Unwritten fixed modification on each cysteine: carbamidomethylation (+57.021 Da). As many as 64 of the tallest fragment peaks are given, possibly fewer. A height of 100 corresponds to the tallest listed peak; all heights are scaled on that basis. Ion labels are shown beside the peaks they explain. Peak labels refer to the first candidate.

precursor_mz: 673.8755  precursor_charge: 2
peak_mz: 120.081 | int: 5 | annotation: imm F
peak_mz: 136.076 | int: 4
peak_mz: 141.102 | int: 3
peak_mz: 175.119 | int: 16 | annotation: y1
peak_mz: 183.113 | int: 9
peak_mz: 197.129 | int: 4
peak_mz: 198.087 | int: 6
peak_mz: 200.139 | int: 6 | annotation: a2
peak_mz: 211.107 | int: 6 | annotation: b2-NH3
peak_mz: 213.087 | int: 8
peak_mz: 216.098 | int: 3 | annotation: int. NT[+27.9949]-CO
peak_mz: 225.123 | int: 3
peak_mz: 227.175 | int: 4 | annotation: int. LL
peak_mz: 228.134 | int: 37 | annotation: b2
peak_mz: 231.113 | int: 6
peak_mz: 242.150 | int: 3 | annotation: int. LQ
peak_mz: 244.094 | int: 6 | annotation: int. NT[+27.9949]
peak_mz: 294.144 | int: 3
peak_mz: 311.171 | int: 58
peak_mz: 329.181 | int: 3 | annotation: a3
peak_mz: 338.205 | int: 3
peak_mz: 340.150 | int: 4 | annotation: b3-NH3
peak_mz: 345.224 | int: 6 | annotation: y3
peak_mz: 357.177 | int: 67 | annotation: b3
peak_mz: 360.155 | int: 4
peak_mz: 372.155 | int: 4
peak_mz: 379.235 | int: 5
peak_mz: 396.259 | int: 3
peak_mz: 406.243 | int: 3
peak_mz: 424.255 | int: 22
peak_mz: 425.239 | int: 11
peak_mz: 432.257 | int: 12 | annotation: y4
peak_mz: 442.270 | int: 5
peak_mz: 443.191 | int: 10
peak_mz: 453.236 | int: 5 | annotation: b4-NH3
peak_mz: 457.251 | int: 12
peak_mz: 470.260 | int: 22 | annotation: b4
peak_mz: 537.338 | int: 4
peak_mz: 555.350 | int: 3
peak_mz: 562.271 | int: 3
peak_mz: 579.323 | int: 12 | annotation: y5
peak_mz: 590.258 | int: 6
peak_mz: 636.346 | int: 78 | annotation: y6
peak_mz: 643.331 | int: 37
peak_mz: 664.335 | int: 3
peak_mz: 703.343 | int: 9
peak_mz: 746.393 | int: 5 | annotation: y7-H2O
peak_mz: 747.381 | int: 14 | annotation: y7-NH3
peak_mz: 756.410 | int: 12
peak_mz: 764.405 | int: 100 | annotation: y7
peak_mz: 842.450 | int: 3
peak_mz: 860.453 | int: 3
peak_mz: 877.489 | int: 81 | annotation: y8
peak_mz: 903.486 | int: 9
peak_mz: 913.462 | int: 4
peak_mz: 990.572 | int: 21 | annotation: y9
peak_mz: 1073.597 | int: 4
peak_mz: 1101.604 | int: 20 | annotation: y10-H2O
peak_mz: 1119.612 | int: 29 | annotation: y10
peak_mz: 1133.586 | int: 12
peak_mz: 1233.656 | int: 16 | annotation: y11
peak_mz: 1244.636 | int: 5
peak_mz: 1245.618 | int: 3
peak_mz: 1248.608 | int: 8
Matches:
  INT[+27.9949]LLQGFSGIR [0.90]
Modifications: formylation on T3; Matched intensity: 65%; Bonds covered: 10 of 11; Species: Arabidopsis thaliana; Stretches of unproven order: G10-I11

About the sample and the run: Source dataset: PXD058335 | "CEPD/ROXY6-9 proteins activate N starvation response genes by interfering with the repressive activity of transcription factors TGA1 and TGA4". Material from Arabidopsis thaliana was analysed. Sample details: strain: Col-0; material: root; treatment: biotin 150 µM, 1 h; extract: streptavidin pull-down of biotinylated proteins. Enzyme: trypsin. Instrument used: Q Exactive HF. Fragment m/z values are singly charged equivalents where a charge could be assigned, and as recorded otherwise.